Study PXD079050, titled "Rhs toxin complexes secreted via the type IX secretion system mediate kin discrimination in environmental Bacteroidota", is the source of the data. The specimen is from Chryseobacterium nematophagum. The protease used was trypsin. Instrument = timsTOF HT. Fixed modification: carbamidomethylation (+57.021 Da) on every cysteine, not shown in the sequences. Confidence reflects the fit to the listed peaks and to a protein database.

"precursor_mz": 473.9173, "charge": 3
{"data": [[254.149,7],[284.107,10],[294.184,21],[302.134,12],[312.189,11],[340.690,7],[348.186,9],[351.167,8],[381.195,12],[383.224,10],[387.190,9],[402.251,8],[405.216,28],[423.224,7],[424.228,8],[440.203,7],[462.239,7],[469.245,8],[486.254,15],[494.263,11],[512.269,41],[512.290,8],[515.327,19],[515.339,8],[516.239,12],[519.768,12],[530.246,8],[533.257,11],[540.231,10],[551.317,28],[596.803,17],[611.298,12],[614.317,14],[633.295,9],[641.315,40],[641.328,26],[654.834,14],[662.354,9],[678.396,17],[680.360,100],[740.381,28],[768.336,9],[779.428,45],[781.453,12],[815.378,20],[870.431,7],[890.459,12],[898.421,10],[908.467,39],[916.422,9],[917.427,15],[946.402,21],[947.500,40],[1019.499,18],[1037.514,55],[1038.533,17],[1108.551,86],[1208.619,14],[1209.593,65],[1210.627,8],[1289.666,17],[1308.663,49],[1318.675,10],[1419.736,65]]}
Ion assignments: nothing assigned
Candidate: not identified
Neutral mass: 1418.730 Da